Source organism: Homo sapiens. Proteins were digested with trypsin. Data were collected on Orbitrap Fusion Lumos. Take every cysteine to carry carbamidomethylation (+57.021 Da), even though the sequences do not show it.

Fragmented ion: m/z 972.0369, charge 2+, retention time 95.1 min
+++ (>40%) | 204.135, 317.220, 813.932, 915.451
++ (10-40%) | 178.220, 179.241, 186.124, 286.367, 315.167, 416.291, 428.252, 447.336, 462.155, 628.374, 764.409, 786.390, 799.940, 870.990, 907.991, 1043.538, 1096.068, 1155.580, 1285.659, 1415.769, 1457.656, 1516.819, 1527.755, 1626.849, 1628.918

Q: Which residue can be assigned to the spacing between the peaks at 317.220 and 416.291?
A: Between the peaks lies a gap of 99.071, matching valine (V), for which the residue mass is 99.068.

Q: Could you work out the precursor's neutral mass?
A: Using (m/z − 1.00728) × 2, the mass is 1942.059 Da.

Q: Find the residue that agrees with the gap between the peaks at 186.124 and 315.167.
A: The match is glutamate (E): gap 129.043, residue mass 129.043.

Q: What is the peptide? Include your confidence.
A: KGELTQEEKELLEVIGK
Confidence: confident, 99%

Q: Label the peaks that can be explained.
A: y3 at 317.220 | y2 at 204.135 | b14(2+) at 813.932 | b8 at 915.451 | b11 at 1285.659 | y4 at 416.291 | b2 at 186.124 | b13(2+) at 764.409 | b4 at 428.252 | b14 at 1626.849 | b7 at 786.390 | y14 at 1628.918 | b9 at 1043.538 | b3 at 315.167 | y16(2+) at 907.991

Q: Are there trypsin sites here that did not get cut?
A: After K1 and K9; 2 in total.